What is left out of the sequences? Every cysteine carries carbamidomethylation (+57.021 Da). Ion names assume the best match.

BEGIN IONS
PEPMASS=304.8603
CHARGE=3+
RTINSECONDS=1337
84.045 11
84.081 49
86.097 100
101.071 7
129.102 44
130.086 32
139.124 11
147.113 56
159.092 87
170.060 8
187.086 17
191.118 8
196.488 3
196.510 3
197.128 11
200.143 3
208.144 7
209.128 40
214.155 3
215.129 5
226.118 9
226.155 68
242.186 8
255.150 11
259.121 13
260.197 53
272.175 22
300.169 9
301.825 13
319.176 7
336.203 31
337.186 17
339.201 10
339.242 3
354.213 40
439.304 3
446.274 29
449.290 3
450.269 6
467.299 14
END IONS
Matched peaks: 84.05 imm(Q-NH3); 84.08 imm(K-NH3); 86.10 imm(L/I); 101.07 imm(Q); 129.10 y1-H2O; 130.09 y1-NH3; 147.11 y1; 159.09 imm(W); 208.14 b2-H2O; 209.13 b2-NH3; 215.13 y3-NH3^2; 226.12 int. PQ; 226.16 b2; 242.19 y2-H2O; 260.20 y2; 272.18 int. LW-CO; 300.17 int. LW; 336.20 b3-H2O; 337.19 b3-NH3; 339.20 int. PQL; 354.21 b3; 439.30 a4; 446.27 y3; 449.29 b4-H2O; 450.27 b4-NH3; 467.30 b4
Best hit: KPQLWLK
ID confidence: very strong
Could also be: none
Mods: none
Molecular formula: C45H73N11O9
Intensity explained: 87%
Cleavages seen: 5 of 6
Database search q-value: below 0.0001
Stretches of unproven order: K1-P2

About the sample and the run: Taxon: Sordaria macrospora. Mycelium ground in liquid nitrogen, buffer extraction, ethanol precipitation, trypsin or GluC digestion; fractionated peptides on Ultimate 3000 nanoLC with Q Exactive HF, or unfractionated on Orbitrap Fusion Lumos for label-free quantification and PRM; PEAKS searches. Conditions of this sample: strain: R19027 (wild type); genotype: wild type; genome: PRJNA391581; material: mycelium; time: 7 days; medium: BMM liquid medium; method: trypsin digestion, pH 8. The peptides result from digestion with trypsin.